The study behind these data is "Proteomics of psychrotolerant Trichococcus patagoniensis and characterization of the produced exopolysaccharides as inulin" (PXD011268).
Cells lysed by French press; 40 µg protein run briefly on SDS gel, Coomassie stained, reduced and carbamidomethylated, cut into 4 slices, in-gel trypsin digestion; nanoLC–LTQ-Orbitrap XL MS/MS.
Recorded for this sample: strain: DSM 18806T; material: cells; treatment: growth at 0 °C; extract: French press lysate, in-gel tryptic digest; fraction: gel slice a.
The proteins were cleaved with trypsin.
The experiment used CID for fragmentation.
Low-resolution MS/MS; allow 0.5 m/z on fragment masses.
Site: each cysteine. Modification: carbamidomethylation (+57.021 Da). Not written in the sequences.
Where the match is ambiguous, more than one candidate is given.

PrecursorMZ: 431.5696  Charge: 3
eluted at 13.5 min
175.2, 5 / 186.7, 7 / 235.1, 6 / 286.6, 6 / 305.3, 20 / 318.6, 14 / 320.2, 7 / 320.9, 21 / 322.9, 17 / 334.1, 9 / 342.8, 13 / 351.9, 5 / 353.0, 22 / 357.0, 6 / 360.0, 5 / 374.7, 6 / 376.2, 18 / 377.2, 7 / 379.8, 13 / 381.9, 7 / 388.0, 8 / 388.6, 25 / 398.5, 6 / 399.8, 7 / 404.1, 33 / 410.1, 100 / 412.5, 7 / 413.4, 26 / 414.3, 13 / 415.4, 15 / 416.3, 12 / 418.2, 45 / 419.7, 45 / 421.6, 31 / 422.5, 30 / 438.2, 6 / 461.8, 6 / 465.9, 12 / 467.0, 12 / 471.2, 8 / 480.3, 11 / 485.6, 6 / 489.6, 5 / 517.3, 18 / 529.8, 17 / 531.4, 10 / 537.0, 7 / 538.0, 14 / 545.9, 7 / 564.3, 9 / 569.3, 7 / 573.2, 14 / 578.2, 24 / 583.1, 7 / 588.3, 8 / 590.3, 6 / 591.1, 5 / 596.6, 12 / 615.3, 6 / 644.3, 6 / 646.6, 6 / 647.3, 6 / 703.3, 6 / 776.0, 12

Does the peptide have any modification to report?
Yes. Modification list: oxidation on M1.

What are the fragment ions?
ion	m/z
b2	235.1
y3	305.3
b3	334.1
b6++	353.0
b7-H2O++	379.8
b7++	388.6
y4	418.2
b8++	438.2
y9++	480.3
y5	517.3
y11++ or b5-NH3	573.2
y6	588.3
b5	590.3
y7	703.3

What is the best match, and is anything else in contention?
M[Oxidation]SVQKDAVLSAK [0.99]

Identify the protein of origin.
Pyruvate, phosphate dikinase (C8U37_10580, A0A2T5IMY6), residues 878 to 889.

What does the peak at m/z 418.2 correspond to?
Identity of m/z 418.2: y4 - the last 4 residues (LSAK), charge 1+.

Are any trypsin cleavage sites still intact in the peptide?
Uncut after K5; total 1.